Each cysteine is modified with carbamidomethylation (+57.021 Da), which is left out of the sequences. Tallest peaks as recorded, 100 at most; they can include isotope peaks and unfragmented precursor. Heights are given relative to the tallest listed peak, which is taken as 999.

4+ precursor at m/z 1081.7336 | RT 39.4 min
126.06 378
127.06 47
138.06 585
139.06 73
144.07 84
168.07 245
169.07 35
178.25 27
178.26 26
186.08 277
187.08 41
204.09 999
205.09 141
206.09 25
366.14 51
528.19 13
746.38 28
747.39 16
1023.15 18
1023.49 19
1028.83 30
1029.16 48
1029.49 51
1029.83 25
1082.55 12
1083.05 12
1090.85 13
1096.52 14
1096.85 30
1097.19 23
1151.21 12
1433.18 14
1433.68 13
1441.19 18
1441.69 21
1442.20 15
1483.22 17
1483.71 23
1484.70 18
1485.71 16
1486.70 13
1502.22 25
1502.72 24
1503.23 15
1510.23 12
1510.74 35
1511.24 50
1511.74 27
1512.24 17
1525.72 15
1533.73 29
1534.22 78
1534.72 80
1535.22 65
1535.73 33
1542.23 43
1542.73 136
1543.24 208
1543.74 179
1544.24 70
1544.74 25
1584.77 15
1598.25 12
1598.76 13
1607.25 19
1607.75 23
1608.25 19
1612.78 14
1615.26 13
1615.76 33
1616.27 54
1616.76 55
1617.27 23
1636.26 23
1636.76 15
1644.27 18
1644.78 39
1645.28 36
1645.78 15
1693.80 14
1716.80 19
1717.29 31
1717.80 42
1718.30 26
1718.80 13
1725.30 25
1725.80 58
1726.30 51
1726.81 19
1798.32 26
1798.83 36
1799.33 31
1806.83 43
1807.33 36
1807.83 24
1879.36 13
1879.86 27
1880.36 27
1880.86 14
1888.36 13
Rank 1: unidentified
Neutral mass: 4322.905 Da

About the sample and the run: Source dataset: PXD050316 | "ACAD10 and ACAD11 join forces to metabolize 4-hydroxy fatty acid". The specimen is from Homo sapiens. Proteins were subjected to digestion with Glu-C. Instrument: Orbitrap Fusion Lumos; fragmentation: HCD.